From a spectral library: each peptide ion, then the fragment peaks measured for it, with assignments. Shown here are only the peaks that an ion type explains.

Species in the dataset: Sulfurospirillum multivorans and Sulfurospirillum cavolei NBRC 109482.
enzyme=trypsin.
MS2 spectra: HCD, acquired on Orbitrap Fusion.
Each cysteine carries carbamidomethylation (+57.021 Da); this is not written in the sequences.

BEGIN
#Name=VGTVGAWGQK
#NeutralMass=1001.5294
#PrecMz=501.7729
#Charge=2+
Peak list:
[129.102, 101] [a2]
[130.086, 23] [y1-NH3]
[147.113, 63] [y1]
[157.097, 147] [b2]
[159.077, 34] [int(GT)]
[159.092, 36] [immonium W]
[173.129, 182] [int(TV-CO)]
[183.113, 54] [int(TV-H2O)]
[186.087, 13] [int(GQ)]
[201.123, 49] [int(TV)]
[230.150, 20] [a3]
[240.134, 233] [b3-H2O]
[257.161, 26] [y2-H2O]
[258.124, 11] [int(AW)]
[258.145, 197] [b3]
[275.171, 39] [y2]
[315.145, 23] [int(GAW)]
[315.166, 29] [y3-NH3]
[332.193, 190] [y3]
[339.203, 56] [b4-H2O]
[372.167, 62] [int(WGQ)]
[373.203, 41] [y7++]
[396.224, 10] [b5-H2O]
[414.722, 59] [y8-H2O++]
[443.233, 230] [y9-H2O++]
[467.262, 18] [b6-H2O]
[492.767, 64] [precursor-H2O++]
[518.273, 188] [y4]
[572.283, 13] [y5-NH3]
[589.310, 110] [y5]
[629.305, 35] [y6-NH3]
[646.332, 999] [y6]
[653.342, 11] [b7-H2O]
[728.373, 11] [b8]
[745.400, 312] [y7]
[846.448, 140] [y8]
[885.459, 106] [y9-H2O]
[903.469, 389] [y9]
END
ID confidence: very strong

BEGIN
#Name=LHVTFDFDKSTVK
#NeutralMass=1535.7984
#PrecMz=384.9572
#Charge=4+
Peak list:
[110.071, 117] [immonium H]
[120.081, 999] [immonium F]
[129.102, 441] [y1-H2O]
[130.086, 263] [y1-NH3]
[147.113, 301] [y1]
[161.092, 53] [int(ST-CO)]
[171.076, 29] [int(ST-H2O)]
[173.129, 35] [int(VT-CO)]
[189.087, 88] [int(ST)]
[201.124, 38] [int(VT)]
[209.140, 49] [int(HV-CO)]
[223.155, 81] [a2]
[235.108, 346] [int(FD-CO)]
[237.135, 107] [int(HV)]
[244.129, 57] [int(DK)]
[246.181, 72] [y2]
[251.150, 593] [b2]
[263.103, 91] [int(FD)]
[320.172, 39] [int(HVT-H2O)]
[338.182, 44] [int(HVT)]
[339.195, 62] [y6++]
[347.229, 47] [y3]
[350.219, 270] [b3]
[412.730, 118] [y7++]
[416.251, 38] [y4-H2O]
[433.256, 141] [b4-H2O]
[434.261, 185] [y4]
[451.267, 200] [b4]
[470.243, 75] [y8++]
[562.357, 125] [y5]
[677.384, 208] [y6]
END
ID confidence: very strong

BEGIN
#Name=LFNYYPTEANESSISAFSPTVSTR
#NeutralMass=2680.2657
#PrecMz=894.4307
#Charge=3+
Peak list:
[120.081, 189] [immonium F]
[136.076, 160] [immonium Y]
[175.119, 64] [y1]
[199.108, 51] [int(PT)]
[233.165, 136] [a2]
[244.093, 54] [int(NE)]
[250.119, 82] [int(NY-CO)]
[261.160, 129] [b2]
[262.119, 66] [int(FN)]
[278.113, 79] [int(NY)]
[306.145, 57] [int(SAF)]
[328.150, 60] [int(PTE)]
[330.687, 106] [y6++]
[363.199, 150] [y3]
[375.203, 292] [b3]
[399.187, 100] [int(PTEA)]
[425.182, 85] [int(FNY)]
[441.177, 117] [int(NYY)]
[510.272, 171] [a4]
[513.231, 98] [int(PTEAN)]
[538.266, 189] [b4]
[588.246, 57] [int(FNYY)]
[642.274, 182] [int(PTEANE)]
[660.368, 732] [y6]
[673.335, 154] [a5]
[684.304, 97] [b5-NH3]
[701.331, 271] [b5]
[730.377, 87] [y7-NH3]
[747.401, 728] [y7]
[965.506, 467] [y9]
[990.980, 72] [y19++]
[1034.528, 57] [y10-H2O]
[1052.538, 999] [y10]
[1165.623, 108] [y11]
[1252.654, 107] [y12]
[1339.688, 95] [y13]
END
ID confidence: very strong

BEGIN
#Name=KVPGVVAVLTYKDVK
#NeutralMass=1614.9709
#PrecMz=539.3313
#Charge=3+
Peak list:
[129.102, 999] [y1-H2O]
[130.086, 55] [y1-NH3]
[136.076, 75] [immonium Y]
[147.113, 164] [y1]
[155.082, 132] [int(PG)]
[210.160, 45] [b2-H2O]
[211.144, 41] [b2-NH3]
[228.171, 154] [b2]
[246.181, 343] [y2]
[254.150, 242] [int(VPG)]
[325.224, 81] [b3]
[326.213, 22] [b7++]
[353.219, 160] [int(VPGV)]
[361.208, 36] [y3]
[424.256, 168] [int(PGVVA)]
[463.610, 56] [y13+++]
[463.945, 59] [y13+++ iso1]
[481.314, 44] [b5]
[489.304, 44] [y4]
[508.241, 35] [int(TYKD)]
[523.325, 114] [int(PGVVAV)]
[580.383, 44] [b6]
[646.386, 30] [y12++]
[651.420, 79] [b7]
[652.368, 81] [y5]
[685.907, 39] [b13++]
[694.912, 350] [y13++]
[744.447, 23] [y14++]
[750.489, 47] [b8]
[753.415, 192] [y6]
[848.495, 24] [y7-H2O]
[866.500, 196] [y7]
[965.568, 114] [y8]
[1036.605, 160] [y9]
[1135.674, 93] [y10]
END
ID confidence: very strong

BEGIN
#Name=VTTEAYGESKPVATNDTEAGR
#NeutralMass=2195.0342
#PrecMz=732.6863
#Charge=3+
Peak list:
[136.076, 55] [immonium Y]
[169.133, 49] [int(PV-CO)]
[173.128, 232] [a2]
[183.113, 97] [b2-H2O]
[185.092, 64] [int(TT-H2O)]
[197.128, 37] [int(PV)]
[198.124, 37] [int(SK-H2O)]
[201.087, 30] [int(EA)]
[201.123, 182] [b2]
[203.103, 120] [int(TT)]
[213.087, 38] [int(TE-H2O)]
[216.134, 249] [int(SK)]
[231.097, 166] [int(TE)]
[274.103, 35] [int(GES)]
[284.124, 54] [int(TEA-H2O)]
[284.160, 143] [b3-H2O]
[302.135, 144] [int(TEA)]
[303.177, 82] [y3]
[314.135, 51] [int(TTE-H2O)]
[332.145, 43] [int(TTE)]
[350.135, 56] [int(YGE)]
[403.182, 95] [int(TTEA)]
[413.203, 42] [b4-H2O]
[431.214, 38] [b4]
[432.220, 49] [y4]
[437.167, 54] [int(YGES)]
[484.240, 50] [b5-H2O]
[502.251, 45] [b5]
[533.268, 214] [y5]
[565.775, 146] [y11++]
[629.823, 57] [y12++]
[648.295, 92] [y6]
[673.340, 129] [y13++]
[737.861, 35] [y14++]
[757.864, 49] [y15-NH3++]
[762.339, 113] [y7]
[766.372, 338] [y15++]
[839.396, 37] [y16-NH3++]
[847.903, 382] [y16++]
[863.386, 193] [y8]
[883.422, 334] [y17++]
[934.423, 248] [y9]
[947.943, 147] [y18++]
[989.463, 40] [y19-H2O++]
[998.467, 272] [y19++]
[1033.492, 63] [y10]
[1048.990, 108] [y20++]
[1112.533, 42] [y11-H2O]
[1113.520, 47] [y11-NH3]
[1130.544, 999] [y11]
[1258.639, 40] [y12]
[1345.670, 42] [y13]
END
ID confidence: very strong